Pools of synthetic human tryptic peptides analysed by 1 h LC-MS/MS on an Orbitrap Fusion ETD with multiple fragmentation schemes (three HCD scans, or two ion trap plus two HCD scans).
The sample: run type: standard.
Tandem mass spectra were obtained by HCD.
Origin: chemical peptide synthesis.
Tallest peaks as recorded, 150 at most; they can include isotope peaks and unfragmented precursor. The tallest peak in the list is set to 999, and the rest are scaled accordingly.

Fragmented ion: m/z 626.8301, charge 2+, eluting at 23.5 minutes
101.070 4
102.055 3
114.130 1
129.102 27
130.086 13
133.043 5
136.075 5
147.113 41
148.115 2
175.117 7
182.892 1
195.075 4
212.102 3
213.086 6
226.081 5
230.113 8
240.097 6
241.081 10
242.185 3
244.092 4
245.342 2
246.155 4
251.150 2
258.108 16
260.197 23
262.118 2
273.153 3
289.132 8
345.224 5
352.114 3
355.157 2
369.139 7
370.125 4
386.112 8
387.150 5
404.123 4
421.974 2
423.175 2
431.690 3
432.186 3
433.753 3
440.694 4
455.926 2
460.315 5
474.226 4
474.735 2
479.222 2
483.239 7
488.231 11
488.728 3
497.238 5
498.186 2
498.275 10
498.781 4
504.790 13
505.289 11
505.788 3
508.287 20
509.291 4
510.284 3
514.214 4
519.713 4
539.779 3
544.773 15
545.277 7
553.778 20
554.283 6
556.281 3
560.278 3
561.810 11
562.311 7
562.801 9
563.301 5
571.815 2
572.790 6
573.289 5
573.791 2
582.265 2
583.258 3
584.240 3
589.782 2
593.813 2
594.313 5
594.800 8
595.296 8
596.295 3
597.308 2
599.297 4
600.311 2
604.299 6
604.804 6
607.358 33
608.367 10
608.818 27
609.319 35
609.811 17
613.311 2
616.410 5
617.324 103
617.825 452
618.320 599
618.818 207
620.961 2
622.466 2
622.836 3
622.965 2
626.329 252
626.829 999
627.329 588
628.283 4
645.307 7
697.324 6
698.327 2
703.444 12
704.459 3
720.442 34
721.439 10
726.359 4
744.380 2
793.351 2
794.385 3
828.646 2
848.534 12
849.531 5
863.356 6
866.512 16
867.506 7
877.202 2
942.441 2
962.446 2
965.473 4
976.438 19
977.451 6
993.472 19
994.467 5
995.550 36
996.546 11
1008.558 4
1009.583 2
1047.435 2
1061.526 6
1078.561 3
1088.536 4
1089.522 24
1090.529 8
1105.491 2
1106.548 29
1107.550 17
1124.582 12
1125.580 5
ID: QEEYSRSLLK (0.99)
PTMs: none | Chemical formula: C54H89N15O19 | Monoisotopic mass: 1251.6459 Da | Error: -0.2 ppm | Intensity explained: 79% | Neutral mass: 1251.646 Da | Residues whose order the peaks leave open: none
Peak identities:
ion	m/z
parent++	626.83
parent-NH3++	618.32
parent++ isotope	627.33
parent-H2O++	617.83
parent-NH3++ isotope	618.82
y1	147.11
y8	995.55
b9	1106.55
y1-H2O	129.10
b9-NH3	1089.52
y2	260.20
b9++	553.78
b8-NH3	976.44
b8	993.47
b9 isotope	1107.55
y7	866.51
b2	258.11
b9-H2O++	544.77
y1-NH3	130.09
y6	703.44
y9	1124.58
y8 isotope	996.55
b8-H2O++	488.23
b2-NH3	241.08
y8++	498.28
y9++	562.80
b9-NH3 isotope	1090.53
a2	230.11
b3-H2O	369.14
b9-H2O++ isotope	545.28
b9++ isotope	554.28
b2-H2O	240.10
b7-NH3	863.36
b3	387.15
b8 isotope	994.47
b8++	497.24
y5	616.41
y9++ isotope	563.30
y9 isotope	1125.58
y4	460.32
imm(Y)	136.08
a8	965.47
b7++	440.69
b9-H2O	1088.54
a1	101.07
y8++ isotope	498.78
b3-NH3	370.13
y7++	433.75
b7-H2O++	431.69
b8-H2O++ isotope	488.73
imm(E)	102.06
b7-NH3++	432.19
y2-H2O	242.19
b6	793.35
y1 isotope	148.12